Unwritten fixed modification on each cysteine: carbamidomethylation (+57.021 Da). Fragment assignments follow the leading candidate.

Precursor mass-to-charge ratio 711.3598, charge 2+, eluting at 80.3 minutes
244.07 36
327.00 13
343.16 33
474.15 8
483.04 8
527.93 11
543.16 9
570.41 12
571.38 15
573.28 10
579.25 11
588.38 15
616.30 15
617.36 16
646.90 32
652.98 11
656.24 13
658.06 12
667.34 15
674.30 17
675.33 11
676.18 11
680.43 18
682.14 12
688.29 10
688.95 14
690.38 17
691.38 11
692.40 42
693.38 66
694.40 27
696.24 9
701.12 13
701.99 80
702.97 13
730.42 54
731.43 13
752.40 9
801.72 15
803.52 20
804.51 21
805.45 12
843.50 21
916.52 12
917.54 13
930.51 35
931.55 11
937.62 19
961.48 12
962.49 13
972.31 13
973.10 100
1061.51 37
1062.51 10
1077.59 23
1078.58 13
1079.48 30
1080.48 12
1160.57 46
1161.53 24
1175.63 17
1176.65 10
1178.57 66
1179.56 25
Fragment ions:
244.07	y2
343.16	y3
474.15	b4-H2O
570.41	y5
579.25	b5
646.90	y11++
674.30	b6-H2O
692.40	b6
701.99	prec-H2O++
730.42	y6
731.43	y6 M+1
843.50	y7
930.51	y8
931.55	y8 M+1
962.49	b8-H2O
1061.51	b9-H2O
1077.59	y9
1078.58	y9 M+1
1079.48	b9
1080.48	b9 M+1
1160.57	b10-H2O
1178.57	b10
1179.56	b10 M+1
Match: ESQFSICQVVPK [0.99]
Formula: C62H100N16O20S; Explained intensity: 49%; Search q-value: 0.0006; Observed mass: 1420.705 Da

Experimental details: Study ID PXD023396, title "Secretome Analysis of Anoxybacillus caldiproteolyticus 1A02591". Sample origin: Thermaerobacillus caldiproteolyticus. Recorded for this sample: strain: 1A02591; material: culture supernatant (secretome); medium: casein medium (0.3% casein, 0.2% yeast extract, artificial seawater, pH 7.5); time: 12 h growth at 55°C; extract: TCA/acetone precipitated proteins, trypsin digest; genome: JAEILW000000000. Proteolysis: trypsin. These are CID spectra acquired on LTQ Orbitrap Elite. Fragment tolerance: 0.5 m/z.